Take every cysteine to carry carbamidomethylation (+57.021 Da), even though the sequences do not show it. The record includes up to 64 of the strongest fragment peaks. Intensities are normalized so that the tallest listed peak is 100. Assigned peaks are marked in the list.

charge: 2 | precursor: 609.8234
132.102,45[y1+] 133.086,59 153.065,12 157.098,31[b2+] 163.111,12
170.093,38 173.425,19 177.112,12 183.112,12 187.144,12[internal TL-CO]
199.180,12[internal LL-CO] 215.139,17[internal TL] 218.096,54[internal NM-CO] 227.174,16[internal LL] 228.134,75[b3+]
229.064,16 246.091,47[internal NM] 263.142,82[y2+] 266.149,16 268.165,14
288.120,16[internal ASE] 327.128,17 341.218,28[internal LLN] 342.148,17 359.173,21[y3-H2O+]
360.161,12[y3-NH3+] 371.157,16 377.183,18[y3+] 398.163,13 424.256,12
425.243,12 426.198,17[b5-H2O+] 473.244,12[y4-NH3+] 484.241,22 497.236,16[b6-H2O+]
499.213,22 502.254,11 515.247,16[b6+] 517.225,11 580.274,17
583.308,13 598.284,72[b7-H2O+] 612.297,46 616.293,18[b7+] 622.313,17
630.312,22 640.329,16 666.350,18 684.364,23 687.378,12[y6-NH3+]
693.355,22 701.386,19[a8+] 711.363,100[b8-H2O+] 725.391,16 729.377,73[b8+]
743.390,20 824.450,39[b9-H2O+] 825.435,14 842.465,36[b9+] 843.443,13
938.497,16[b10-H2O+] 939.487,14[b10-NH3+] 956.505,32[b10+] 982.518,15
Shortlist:
1. VGASEATLLNML - near certain
PTMs: none
Elemental formula: C52H91N13O18S
Monoisotopic mass: 1217.6326 Da
Mass error: -0.3 ppm
Matched intensity: 61%
Cleavages seen: 8 of 11
Order not shown by the fragments: V1-G2, S4-A6

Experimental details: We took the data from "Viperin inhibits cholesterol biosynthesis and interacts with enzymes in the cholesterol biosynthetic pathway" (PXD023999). The sample was sourced from Homo sapiens. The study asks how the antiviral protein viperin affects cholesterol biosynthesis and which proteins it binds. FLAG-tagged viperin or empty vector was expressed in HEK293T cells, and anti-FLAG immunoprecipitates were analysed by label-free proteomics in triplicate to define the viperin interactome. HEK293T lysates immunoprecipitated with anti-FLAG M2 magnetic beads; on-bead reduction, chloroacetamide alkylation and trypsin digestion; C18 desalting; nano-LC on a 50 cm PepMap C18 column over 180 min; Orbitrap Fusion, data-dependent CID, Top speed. Sample conditions: strain: HEK293T; material: cells; genotype: 3x-FLAG empty vector; treatment: anti-FLAG pull-down; extract: anti-FLAG immunoprecipitation. Proteins were subjected to digestion with trypsin. MS/MS on Orbitrap Fusion, fragmentation by HCD.